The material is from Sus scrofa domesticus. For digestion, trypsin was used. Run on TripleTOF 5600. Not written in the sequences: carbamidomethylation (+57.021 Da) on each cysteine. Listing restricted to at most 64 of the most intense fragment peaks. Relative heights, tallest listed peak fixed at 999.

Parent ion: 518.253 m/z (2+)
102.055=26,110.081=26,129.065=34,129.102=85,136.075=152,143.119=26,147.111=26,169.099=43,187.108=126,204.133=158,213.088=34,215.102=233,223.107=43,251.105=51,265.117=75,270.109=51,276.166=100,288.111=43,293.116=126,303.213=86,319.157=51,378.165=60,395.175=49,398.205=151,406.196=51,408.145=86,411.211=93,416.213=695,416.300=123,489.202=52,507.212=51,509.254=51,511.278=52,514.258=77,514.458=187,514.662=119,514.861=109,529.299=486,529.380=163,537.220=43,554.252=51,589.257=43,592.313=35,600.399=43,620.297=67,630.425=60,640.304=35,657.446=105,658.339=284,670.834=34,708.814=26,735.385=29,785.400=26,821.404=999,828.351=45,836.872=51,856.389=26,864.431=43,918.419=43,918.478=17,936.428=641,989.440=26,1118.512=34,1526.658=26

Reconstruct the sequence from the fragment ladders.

For the precursor at m/z 518.253 in charge state 2+, the neutral mass is 1034.491 Da.

y ladder, starting at 19.018 for water plus a proton, read from the C-terminus:
y1 147.111: +128.093 = K
y2 204.133: +57.022 = G
y3 319.157: +115.024 = D
y4 416.213: +97.056 = P
y5 529.299: +113.086 = L/I
y6 658.339: +129.040 = E
y7 821.404: +163.065 = Y
y8 936.428: +115.024 = D
From the last y ion up to MH+: 99.07 = V

We read the b series from the N-terminus, starting from a proton (1.007):
b2 215.102: +214.095 = maybe D + V; order not shown
b3 378.165: +163.063 = Y
b4 507.212: +129.047 = E
b5 620.297: +113.085 = L/I

Match: VDYELPDGK, calculated mass 1034.492 Da. The ladders do not distinguish L from I.

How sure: 99%
Fragment ions:
m/z 102.055: immonium E
m/z 129.102: y1-18
m/z 136.075: immonium Y
m/z 147.111: y1
m/z 187.108: a2
m/z 204.133: y2
m/z 213.088: internal PD
m/z 215.102: b2
m/z 270.109: internal PDG
m/z 319.157: y3
m/z 378.165: b3
m/z 398.205: y4-18
m/z 406.196: internal YEL
m/z 411.211: y7^2+
m/z 416.213: y4
m/z 489.202: b4-18
m/z 507.212: b4
m/z 509.254: precursor-18^2+
m/z 529.299: y5
m/z 620.297: b5
m/z 658.339: y6
m/z 821.404: y7
m/z 918.419: y8-18
m/z 936.428: y8